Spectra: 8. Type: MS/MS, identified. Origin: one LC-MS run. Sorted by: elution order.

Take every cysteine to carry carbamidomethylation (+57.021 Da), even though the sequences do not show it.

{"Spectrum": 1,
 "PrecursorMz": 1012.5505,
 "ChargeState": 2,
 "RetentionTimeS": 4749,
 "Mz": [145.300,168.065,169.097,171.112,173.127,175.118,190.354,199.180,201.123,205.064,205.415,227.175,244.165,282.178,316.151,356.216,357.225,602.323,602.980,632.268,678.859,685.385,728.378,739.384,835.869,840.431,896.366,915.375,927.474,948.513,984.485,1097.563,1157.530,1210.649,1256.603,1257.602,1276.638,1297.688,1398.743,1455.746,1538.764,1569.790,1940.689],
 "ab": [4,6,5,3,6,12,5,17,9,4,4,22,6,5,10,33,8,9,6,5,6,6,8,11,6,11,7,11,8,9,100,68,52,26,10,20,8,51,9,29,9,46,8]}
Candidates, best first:
- ILEVNGTSLIGSTHQEAVR: very likely
Mods: none | Backbone bonds with an ion: 13 of 18 | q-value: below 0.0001 | Neutral mass: 2023.086 Da
Peak annotations: [(171.11, "IG internal"), (173.13, "SL-CO internal"), (175.12, "y1"), (199.18, "a2"), (201.12, "SL internal"), (227.18, "b2"), (356.22, "b3"), (602.32, "y5"), (728.38, "y14(2+)"), (739.38, "y6"), (840.43, "y7"), (984.49, "y9"), (1097.56, "y10"), (1210.65, "y11"), (1297.69, "y12"), (1398.74, "y13"), (1455.75, "y14"), (1569.79, "y15")]

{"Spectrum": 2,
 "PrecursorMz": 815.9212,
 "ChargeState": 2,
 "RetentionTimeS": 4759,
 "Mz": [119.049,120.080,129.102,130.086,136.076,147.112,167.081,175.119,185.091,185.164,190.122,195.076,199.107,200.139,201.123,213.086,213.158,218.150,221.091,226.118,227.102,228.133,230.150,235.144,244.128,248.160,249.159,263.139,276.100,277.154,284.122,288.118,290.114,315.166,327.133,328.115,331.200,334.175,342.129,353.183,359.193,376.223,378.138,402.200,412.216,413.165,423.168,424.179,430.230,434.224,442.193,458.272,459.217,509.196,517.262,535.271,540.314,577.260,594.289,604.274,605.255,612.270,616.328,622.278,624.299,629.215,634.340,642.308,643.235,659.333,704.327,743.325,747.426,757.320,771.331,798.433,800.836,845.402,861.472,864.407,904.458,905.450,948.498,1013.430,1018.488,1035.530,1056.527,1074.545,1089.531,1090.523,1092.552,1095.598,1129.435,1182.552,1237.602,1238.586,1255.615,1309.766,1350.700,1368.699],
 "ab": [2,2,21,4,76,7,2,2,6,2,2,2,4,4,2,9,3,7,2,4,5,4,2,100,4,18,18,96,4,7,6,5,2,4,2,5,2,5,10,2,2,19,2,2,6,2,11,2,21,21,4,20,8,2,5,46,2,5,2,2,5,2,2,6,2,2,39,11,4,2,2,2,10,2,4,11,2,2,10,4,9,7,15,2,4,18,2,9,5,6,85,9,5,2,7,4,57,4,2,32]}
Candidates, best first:
- YVLYGSSNIVTGETK: near certain
Mods: none | Backbone bonds with an ion: 12 of 14 | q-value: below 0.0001 | Neutral mass: 1629.828 Da
Peak annotations: [(129.10, "y1-H2O"), (130.09, "y1-NH3"), (136.08, "immonium Y"), (147.11, "y1"), (185.16, "VL-CO internal"), (200.14, "NI-CO internal"), (201.12, "VT internal"), (213.16, "VL internal"), (221.09, "YG internal"), (228.13, "NI internal"), (230.15, "y2-H2O"), (235.14, "a2"), (248.16, "y2"), (249.16, "LY-CO internal"), (263.14, "b2"), (277.15, "LY internal"), (288.12, "TGE internal"), (315.17, "SNI internal"), (334.18, "LYG internal"), (359.19, "y3-H2O"), (376.22, "b3"), (402.20, "SSNI internal"), (434.22, "y4"), (517.26, "y5-H2O"), (535.27, "y5"), (616.33, "y6-H2O"), (634.34, "y6"), (747.43, "y7"), (861.47, "y8"), (948.50, "y9"), (1035.53, "y10"), (1074.55, "y11-H2O"), (1092.55, "y11"), (1237.60, "b12-NH3"), (1238.59, "y12-NH3"), (1255.62, "y12"), (1350.70, "y13-H2O"), (1368.70, "y13")]

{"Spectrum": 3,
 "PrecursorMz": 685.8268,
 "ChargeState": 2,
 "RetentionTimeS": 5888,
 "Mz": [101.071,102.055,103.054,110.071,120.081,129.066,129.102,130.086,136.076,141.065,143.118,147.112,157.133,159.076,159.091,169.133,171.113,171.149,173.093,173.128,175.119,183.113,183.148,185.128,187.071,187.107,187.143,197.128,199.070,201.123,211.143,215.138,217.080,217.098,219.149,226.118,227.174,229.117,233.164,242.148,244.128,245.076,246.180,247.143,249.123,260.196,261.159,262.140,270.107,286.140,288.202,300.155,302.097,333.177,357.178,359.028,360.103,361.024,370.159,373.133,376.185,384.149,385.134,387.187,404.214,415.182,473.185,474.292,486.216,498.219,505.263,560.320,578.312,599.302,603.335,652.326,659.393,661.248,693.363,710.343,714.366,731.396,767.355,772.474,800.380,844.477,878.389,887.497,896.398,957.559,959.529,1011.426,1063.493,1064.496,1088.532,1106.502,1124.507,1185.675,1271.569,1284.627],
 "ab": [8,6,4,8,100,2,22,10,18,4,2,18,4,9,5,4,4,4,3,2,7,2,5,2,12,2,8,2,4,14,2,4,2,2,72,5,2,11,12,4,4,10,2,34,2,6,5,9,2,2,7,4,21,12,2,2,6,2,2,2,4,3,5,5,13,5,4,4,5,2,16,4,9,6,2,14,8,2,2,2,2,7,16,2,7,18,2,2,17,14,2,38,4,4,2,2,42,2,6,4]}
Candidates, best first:
- VFLDEDFTAADK: near certain
Mods: none | Backbone bonds with an ion: 11 of 11 | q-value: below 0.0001 | Neutral mass: 1369.639 Da
Peak annotations: [(102.06, "immonium E"), (120.08, "immonium F"), (129.10, "y1-H2O"), (130.09, "y1-NH3"), (147.11, "y1"), (159.08, "AD-CO internal"), (173.09, "TA internal"), (187.07, "AD internal"), (201.12, "LD-CO internal"), (217.08, "DE-CO internal"), (219.15, "a2"), (229.12, "LD internal"), (233.16, "FL-CO internal"), (244.13, "y2-H2O"), (245.08, "DE internal"), (247.14, "b2"), (249.12, "FT internal"), (261.16, "FL internal"), (262.14, "y2"), (333.18, "y3"), (360.10, "DED internal"), (376.19, "FLD internal"), (387.19, "y4-NH3"), (404.21, "y4"), (473.19, "LDED internal"), (505.26, "y5"), (652.33, "y6"), (767.36, "y7"), (878.39, "y8-H2O"), (896.40, "y8"), (1011.43, "y9"), (1106.50, "y10-H2O"), (1124.51, "y10"), (1271.57, "y11")]

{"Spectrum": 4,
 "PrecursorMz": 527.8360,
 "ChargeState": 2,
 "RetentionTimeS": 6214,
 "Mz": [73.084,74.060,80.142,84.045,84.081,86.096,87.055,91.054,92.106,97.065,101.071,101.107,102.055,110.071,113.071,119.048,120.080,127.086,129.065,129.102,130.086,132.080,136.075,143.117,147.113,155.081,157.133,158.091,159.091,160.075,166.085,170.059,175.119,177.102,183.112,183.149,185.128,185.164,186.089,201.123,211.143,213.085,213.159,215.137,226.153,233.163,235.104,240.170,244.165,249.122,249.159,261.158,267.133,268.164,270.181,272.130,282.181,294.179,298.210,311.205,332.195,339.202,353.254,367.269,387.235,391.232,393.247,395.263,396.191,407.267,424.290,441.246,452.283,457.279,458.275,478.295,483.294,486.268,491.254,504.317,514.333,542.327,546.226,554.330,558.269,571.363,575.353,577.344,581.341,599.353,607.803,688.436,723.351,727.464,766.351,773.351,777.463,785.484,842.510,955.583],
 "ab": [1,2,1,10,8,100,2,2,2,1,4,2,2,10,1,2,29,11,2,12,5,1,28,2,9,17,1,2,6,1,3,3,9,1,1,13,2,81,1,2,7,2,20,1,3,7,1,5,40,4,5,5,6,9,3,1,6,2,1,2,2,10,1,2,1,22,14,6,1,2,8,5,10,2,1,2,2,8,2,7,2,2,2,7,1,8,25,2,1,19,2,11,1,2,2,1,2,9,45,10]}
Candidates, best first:
- VLGPIALFPK: near certain
Mods: none | Backbone bonds with an ion: 9 of 9 | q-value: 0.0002 | Neutral mass: 1053.657 Da
Peak annotations: [(84.08, "immonium K-NH3"), (86.10, "immonium L/I"), (101.11, "immonium K"), (120.08, "immonium F"), (127.09, "GP-CO internal"), (129.10, "y1-H2O"), (130.09, "y1-NH3"), (147.11, "y1"), (155.08, "GP internal"), (157.13, "IA-CO internal"), (183.15, "PI-CO internal"), (185.13, "IA internal"), (185.16, "a2"), (211.14, "PI internal"), (213.16, "b2"), (226.15, "y2-H2O"), (233.16, "LF-CO internal"), (244.17, "y2"), (261.16, "LF internal"), (268.16, "LGP internal"), (270.18, "b3"), (282.18, "PIA internal"), (298.21, "IAL internal"), (332.20, "ALF internal"), (339.20, "GPIA internal"), (391.23, "y3"), (393.25, "y7(2+)"), (395.26, "PIAL internal"), (478.30, "y9(2+)"), (504.32, "y4"), (542.33, "PIALF internal"), (575.35, "y5"), (688.44, "y6"), (785.48, "y7"), (842.51, "y8"), (955.58, "y9")]

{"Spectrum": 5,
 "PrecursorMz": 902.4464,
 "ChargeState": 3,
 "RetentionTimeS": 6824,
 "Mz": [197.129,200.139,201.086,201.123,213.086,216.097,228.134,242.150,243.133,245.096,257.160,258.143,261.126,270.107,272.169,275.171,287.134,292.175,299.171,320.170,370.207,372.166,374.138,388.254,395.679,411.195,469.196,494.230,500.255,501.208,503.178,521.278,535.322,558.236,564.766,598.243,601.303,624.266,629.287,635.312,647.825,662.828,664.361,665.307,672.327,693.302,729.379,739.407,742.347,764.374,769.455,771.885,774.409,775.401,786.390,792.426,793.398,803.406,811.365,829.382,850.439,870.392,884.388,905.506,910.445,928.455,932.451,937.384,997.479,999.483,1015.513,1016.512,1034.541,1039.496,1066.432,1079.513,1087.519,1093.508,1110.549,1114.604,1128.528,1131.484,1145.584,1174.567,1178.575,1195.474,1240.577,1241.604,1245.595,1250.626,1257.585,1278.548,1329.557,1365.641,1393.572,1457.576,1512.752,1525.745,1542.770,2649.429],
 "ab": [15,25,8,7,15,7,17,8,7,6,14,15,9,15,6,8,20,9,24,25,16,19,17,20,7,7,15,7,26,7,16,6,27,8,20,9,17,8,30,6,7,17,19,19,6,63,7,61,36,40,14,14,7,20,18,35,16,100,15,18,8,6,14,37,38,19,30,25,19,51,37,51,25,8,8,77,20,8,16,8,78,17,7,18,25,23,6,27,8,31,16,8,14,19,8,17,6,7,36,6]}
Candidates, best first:
- AYHEQLSVAEITNAVFEPANQM[Oxidation]VK: near certain
Mods: oxidation on M22 | Backbone bonds with an ion: 14 of 23 | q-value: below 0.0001 | Neutral mass: 2704.317 Da
Peak annotations: [(258.14, "SVA internal"), (287.13, "TNA internal"), (372.17, "b3"), (411.20, "PANQ internal"), (500.26, "b9(2+)"), (501.21, "b4"), (521.28, "y4"), (558.24, "PANQM[Oxidation] internal"), (564.77, "b10(2+)"), (635.31, "y5"), (662.83, "b12-H2O(2+)"), (739.41, "y7-CH4SO"), (742.35, "b6"), (764.37, "b14(2+)"), (786.39, "y7-NH3"), (803.41, "y7"), (811.37, "b7-H2O"), (829.38, "b7"), (910.45, "b8-H2O"), (928.46, "b8"), (932.45, "y8"), (999.48, "b9"), (1015.51, "y9-CH4SO"), (1079.51, "y9"), (1128.53, "b10"), (1178.58, "y10"), (1241.60, "b11")]
Apparently also in the isolation window: RYPM[Oxidation]EPM[Oxidation]EEFDSEEIQEFLQK (3+, m/z 903.07): y2 275.17, b2 320.17, y3 388.25, y4 535.32, y5 664.36, b5 693.30, y6 792.43, y7 905.51, b7 937.38, b8 1066.43, b9 1195.47, y10 1250.63, y11 1365.64, b11 1457.58

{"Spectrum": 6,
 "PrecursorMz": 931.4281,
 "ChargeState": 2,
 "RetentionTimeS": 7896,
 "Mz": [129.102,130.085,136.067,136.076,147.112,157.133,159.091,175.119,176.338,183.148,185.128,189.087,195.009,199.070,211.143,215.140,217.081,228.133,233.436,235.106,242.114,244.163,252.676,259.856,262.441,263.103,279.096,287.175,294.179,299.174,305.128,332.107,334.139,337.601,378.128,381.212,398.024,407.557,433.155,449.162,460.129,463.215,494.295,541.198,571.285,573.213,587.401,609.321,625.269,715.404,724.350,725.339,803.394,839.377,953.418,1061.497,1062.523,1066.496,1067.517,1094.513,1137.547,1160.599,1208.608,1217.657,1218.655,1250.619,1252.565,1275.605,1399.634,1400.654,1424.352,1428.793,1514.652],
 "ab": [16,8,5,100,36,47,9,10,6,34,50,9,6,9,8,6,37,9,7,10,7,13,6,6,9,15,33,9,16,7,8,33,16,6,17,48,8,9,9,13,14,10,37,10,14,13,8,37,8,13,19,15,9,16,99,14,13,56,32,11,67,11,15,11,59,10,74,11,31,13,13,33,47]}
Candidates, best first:
- ALYDFDAINDDDLSFK: near certain
Mods: none | Backbone bonds with an ion: 14 of 15 | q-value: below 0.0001 | Neutral mass: 1860.842 Da
Peak annotations: [(129.10, "y1-H2O"), (130.09, "y1-NH3"), (136.08, "immonium Y"), (147.11, "y1"), (157.13, "a2"), (185.13, "b2"), (228.13, "IN internal"), (235.11, "SF internal"), (263.10, "DF internal"), (279.10, "YD internal"), (294.18, "y2"), (334.14, "FDA internal"), (378.13, "DFD internal"), (381.21, "y3"), (449.16, "DFDA internal"), (460.13, "NDDD internal"), (463.22, "b4"), (494.30, "y4"), (609.32, "y5"), (724.35, "y6"), (839.38, "y7"), (953.42, "y8"), (1066.50, "y9"), (1137.55, "y10"), (1252.57, "y11"), (1399.63, "y12"), (1514.65, "y13")]

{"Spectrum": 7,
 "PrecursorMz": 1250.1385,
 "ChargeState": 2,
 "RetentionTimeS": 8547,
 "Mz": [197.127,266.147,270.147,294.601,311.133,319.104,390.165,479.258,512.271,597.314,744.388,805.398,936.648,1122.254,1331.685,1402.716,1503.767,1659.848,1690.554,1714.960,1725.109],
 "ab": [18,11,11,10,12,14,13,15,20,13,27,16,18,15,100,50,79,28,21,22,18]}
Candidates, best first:
- EQAPVSLDGVTAPYEVVFTYSVK: very likely
Mods: none | Backbone bonds with an ion: 6 of 22 | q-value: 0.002 | Neutral mass: 2498.262 Da
Peak annotations: [(197.13, "PV internal"), (311.13, "b3-H2O"), (390.17, "PYE internal"), (512.27, "PVSLD internal"), (597.31, "y5"), (744.39, "y6"), (1331.69, "y11"), (1402.72, "y12"), (1503.77, "y13"), (1659.85, "y15")]

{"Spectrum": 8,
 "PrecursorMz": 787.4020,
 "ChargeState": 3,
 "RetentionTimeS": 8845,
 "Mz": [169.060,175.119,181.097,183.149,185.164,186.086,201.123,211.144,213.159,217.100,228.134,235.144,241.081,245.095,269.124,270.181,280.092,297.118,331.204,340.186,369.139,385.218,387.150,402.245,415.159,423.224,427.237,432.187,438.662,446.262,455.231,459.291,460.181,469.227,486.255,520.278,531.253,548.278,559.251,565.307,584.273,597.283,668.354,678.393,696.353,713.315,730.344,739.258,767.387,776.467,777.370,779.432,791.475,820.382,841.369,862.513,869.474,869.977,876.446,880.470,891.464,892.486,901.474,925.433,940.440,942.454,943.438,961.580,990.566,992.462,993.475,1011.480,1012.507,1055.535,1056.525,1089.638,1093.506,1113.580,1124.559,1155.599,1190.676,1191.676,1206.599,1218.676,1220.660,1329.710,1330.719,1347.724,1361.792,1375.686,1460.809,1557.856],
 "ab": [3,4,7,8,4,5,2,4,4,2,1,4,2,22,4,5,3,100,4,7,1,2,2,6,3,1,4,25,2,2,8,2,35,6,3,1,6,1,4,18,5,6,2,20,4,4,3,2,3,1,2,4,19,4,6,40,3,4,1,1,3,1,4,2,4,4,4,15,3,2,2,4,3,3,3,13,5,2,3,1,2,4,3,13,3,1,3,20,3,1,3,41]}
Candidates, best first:
- [Gln->pyro-Glu]-QGQYVPM[Oxidation]PIEEQVAIIYAGVR: near certain
Mods: cyclisation to pyroglutamate on the N-terminus and oxidation on M7 | Backbone bonds with an ion: 17 of 20 | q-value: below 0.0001 | Neutral mass: 2359.184 Da
Peak annotations: [(169.06, "b2"), (175.12, "y1"), (183.15, "PI-CO internal"), (186.09, "GQ internal"), (211.14, "PI internal"), (217.10, "PM[Oxidation]-CO internal"), (228.13, "QV internal"), (245.10, "PM[Oxidation] internal"), (269.12, "a3"), (280.09, "b3-NH3"), (297.12, "b3"), (331.20, "y3"), (340.19, "PIE internal"), (369.14, "EEQ-H2O internal"), (385.22, "y4-NH3"), (387.15, "EEQ internal"), (402.25, "y4"), (432.19, "a4"), (455.23, "PM[Oxidation]PI internal"), (460.18, "b4"), (469.23, "PIEE internal"), (531.25, "a5"), (548.28, "y5-NH3"), (559.25, "b5"), (565.31, "y5"), (584.27, "PM[Oxidation]PIE internal"), (597.28, "PIEEQ internal"), (678.39, "y6"), (696.35, "PIEEQV internal"), (713.32, "PM[Oxidation]PIEE internal"), (779.43, "y14(2+)"), (791.48, "y7"), (862.51, "y8"), (869.47, "y16-CH4SO(2+)"), (869.98, "y16-CH4SO(2+)+i"), (901.47, "y16(2+)"), (961.58, "y9"), (1089.64, "y10"), (1218.68, "y11"), (1329.71, "y12-H2O"), (1347.72, "y12"), (1460.81, "y13"), (1557.86, "y14")]

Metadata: Sampled organism(s): Mytilus edulis. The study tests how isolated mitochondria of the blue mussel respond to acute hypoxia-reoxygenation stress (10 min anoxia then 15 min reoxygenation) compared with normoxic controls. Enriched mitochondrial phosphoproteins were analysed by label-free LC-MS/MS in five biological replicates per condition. Conditions of this sample: material: digestive gland mitochondria; extract: phosphoprotein enrichment; treatment: hypoxia-reoxygenation (10 min anoxia, 15 min reoxygenation). Proteolysis: trypsin. Tandem mass spectra were obtained on Q Exactive.